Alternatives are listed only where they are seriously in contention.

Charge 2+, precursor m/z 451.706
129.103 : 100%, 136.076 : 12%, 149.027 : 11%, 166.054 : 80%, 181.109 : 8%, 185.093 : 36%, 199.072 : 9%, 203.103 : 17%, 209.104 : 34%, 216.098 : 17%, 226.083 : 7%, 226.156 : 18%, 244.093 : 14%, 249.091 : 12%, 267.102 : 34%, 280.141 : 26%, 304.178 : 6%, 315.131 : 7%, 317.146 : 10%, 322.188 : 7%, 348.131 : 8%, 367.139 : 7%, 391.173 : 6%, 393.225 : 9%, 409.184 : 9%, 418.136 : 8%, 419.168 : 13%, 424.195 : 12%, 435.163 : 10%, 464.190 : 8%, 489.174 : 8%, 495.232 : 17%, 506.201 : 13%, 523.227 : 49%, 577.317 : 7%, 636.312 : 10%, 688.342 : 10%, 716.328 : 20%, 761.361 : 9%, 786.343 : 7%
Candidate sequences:
1. NEAHAITM[+15.9949] 0.99
Theoretical neutral mass: 901.3964 Da
Matched intensity: 48%
Bonds covered: 5 of 7
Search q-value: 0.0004
Stretches of unproven order: N1-E2, H4-A5
Peak annotations:
m/z 166.054: y1
m/z 203.103: y2-CH4SO
m/z 216.098: a2
m/z 226.083: b2-H2O
m/z 244.093: b2
m/z 249.091: y2-H2O
m/z 267.102: y2
m/z 280.141: int(AHA)
m/z 315.131: b3
m/z 322.188: int(HAI)
m/z 393.225: int(AHAI)
m/z 409.184: int(EAHA)
m/z 435.163: b4-NH3
m/z 495.232: a5
m/z 506.201: b5-NH3
m/z 523.227: b5
m/z 636.312: b6

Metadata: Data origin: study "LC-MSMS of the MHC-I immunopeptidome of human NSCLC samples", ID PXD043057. The sample was taken from Homo sapiens. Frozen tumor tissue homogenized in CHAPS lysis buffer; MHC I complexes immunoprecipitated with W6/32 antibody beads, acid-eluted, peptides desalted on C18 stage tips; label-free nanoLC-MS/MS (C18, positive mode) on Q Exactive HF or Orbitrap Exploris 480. Conditions of this sample: material: lung tumor tissue; clinical group: non-small cell lung carcinoma; extract: MHC class I immunoprecipitation (W6/32), eluted peptides. Was there a digestion step? No, the peptides were measured without protease treatment.